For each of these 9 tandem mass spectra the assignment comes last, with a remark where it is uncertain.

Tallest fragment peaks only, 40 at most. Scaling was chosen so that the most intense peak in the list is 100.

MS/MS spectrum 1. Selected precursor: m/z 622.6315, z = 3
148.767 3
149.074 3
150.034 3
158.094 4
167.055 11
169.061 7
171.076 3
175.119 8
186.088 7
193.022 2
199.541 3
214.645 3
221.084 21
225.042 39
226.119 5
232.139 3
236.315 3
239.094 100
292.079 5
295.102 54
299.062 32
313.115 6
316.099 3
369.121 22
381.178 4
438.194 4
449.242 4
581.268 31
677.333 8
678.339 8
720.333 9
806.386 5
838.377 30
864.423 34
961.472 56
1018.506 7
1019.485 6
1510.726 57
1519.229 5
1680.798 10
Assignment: GQP[+15.9949]GPP[+15.9949]GPQGPP[+15.9949]GIGYEGR 0.60
Observed mass: 1864.873 Da
Peak assignments: 1510.726 y15, 961.472 y9, 864.423 y8, 581.268 y5, 1680.798 y17, 720.333 b8, 175.119 y1, 677.333 y6-NH3, 1018.506 y10, 169.061 b2-NH3, 186.088 b2, 381.178 internal-P[+15.9949]GPP[+15.9949], 158.094 a2, 232.139 y2

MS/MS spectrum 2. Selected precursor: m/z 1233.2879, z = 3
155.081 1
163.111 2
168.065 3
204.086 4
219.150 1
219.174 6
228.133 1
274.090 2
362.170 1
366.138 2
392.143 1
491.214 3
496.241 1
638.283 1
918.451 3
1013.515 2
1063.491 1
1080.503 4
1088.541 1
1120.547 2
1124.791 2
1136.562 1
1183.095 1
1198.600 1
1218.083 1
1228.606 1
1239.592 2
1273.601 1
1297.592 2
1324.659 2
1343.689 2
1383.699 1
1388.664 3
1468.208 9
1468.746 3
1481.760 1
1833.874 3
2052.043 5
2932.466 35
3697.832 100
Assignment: VFDEFKPLVEEPQNLIK[+14.0157]QNC[+57.0215]ELFEQLGEYK 0.20; alternatively VFDEFKPLVEEPQNLIKQNC[+57.0215]E[+14.0157]LFEQLGEYK 0.05; alternatively VFDEFKPLVEEPQNLIKQNC[+57.0215]ELFE[+14.0157]QLGEYK 0.05
The site of the modification is ambiguous.
Observed mass: 3696.842 Da
Peak assignments under the best match: 3697.832 p, 2932.466 y24, 491.214 b4, 1013.515 y16++, 496.241 y4, 392.143 internal-FDE, 638.283 b5, 1183.095 y19++, 362.170 b3, 219.150 a2

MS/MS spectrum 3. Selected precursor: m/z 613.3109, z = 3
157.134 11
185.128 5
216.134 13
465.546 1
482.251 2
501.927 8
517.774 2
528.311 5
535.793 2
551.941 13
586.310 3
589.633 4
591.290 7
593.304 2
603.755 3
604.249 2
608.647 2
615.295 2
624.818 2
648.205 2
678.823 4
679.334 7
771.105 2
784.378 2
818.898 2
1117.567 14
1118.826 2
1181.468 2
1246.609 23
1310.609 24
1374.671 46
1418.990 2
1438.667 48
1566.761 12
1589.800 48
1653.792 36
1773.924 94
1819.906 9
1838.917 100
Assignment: ALSKQEM[+15.9949]ASASSSQR[+14.0157]GR[+14.0157] 0.35
Observed mass: 1836.911 Da
Peak assignments: 1438.667 y13, 1589.800 y15-CH4SO, 1374.671 y13-CH4SO, 1653.792 y15, 1310.609 y12, 1246.609 y12-CH4SO, 1117.567 y11-CH4SO, 1566.761 y14, 157.134 a2, 591.290 y11++, 528.311 b5, 185.128 b2, 589.633 y16+++, 482.251 y9++, 517.774 y10++

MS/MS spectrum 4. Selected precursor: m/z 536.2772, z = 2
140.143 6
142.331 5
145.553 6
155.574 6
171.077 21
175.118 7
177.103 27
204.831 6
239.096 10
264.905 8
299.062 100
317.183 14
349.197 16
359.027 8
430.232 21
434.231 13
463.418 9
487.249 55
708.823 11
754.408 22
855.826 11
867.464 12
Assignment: GFP[+15.9949]GPLGP[+15.9949]P[+15.9949]GK 0.75
Observed mass: 1070.540 Da
Peak assignments: 487.249 y5, 177.103 a2, 754.408 y8, 430.232 y4, 171.077 internal-P[+15.9949]G, 349.197 y7++, 317.183 y3, 434.231 y9++, 867.464 y9

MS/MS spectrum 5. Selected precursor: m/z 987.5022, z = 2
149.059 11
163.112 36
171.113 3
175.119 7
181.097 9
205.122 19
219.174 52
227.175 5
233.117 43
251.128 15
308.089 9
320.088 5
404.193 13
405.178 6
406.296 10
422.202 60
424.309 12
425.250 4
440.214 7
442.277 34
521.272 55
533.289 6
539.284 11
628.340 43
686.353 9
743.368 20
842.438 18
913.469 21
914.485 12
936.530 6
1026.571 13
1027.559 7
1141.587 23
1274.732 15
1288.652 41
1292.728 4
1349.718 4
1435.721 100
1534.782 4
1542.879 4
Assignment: [+27.9949]-VNPTVFFDIAVDGEPLGR 0.85; alternatively VNPT[+27.9949]VFFDIAVDGEPLGR 0.05
The site of the modification is ambiguous.
Molecular formula: C90H136N22O28 | Precursor mass error: +0.2 ppm | Bonds covered: 10 of 17 | From protein: Peptidyl-prolyl cis-trans isomerase A (PPIA, P62937) | Observed mass: 1972.990 Da
Peak assignments under the best match: 1435.721 y13, 422.202 b4-H2O, 521.272 b5-H2O, 628.340 y6, 1288.652 y12, 442.277 y4, 1141.587 y11, 913.469 y9, 743.368 y7, 842.438 y8, 539.284 b5, 686.353 b6, 440.214 b4, 175.119 y1, 1534.782 y14, 425.250 y4-NH3, 171.113 internal-AV

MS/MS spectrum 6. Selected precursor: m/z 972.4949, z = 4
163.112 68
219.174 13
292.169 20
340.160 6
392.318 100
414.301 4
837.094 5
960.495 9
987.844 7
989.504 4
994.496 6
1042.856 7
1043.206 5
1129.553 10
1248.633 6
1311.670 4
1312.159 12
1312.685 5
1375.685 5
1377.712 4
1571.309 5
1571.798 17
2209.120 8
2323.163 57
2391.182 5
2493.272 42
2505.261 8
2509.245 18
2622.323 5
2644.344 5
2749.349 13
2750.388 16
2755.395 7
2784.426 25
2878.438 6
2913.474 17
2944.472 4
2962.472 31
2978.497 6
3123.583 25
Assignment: no confident match
Observed mass: 3885.950 Da

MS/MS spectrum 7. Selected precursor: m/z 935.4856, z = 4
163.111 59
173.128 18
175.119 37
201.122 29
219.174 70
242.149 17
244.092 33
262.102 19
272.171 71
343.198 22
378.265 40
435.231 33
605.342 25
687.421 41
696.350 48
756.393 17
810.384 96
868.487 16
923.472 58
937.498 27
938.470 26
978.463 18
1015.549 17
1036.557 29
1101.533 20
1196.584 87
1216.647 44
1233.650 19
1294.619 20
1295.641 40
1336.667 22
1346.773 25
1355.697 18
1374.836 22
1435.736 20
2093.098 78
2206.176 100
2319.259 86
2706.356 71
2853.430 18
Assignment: no confident match
Observed mass: 3737.913 Da

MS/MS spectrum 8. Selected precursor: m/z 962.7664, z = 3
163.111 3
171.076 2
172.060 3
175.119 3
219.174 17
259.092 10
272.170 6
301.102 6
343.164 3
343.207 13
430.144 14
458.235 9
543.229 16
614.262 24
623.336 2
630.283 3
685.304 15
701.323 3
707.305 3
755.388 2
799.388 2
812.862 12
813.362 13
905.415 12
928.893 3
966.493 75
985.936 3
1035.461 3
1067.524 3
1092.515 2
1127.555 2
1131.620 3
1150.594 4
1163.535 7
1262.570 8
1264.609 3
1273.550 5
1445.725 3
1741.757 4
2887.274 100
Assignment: MDDDIAALVVDN[+0.9840]GSGM[+15.9949]C[+57.0215]KAGFAGDDAPR via the M+1 peak 0.65; alternatively M[+15.9949]DDDIAALVVDNGSGMC[+57.0215]KAGFAGDDAPR via the M+2 peak 0.10; alternatively MDDDIAALVVDNGSGM[+15.9949]C[+57.0215]KAGFAGDDAPR via the M+2 peak 0.10
From protein: Actin, cytoplasmic 1 (ACTB, P60709) | Observed mass: 2885.277 Da (M+1 peak)
Peak assignments under the best match: 343.207 y3, 905.415 y9, 458.235 y4, 1262.570 y25++, 272.170 y2, 1273.550 b12, 701.323 y7, 175.119 y1, 630.283 y6

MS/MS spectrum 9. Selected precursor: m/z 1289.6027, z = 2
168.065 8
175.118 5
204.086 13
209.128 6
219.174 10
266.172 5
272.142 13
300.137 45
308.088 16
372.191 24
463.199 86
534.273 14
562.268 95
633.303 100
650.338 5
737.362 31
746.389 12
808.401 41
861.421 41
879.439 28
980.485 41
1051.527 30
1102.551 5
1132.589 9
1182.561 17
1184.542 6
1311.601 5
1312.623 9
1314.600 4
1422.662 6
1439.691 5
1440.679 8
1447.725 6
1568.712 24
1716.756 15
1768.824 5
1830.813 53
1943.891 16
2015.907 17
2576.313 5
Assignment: none found
Observed mass: 2577.191 Da

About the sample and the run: Sample: Homo sapiens. The digesting enzyme was trypsin. Source instrument: Q Exactive.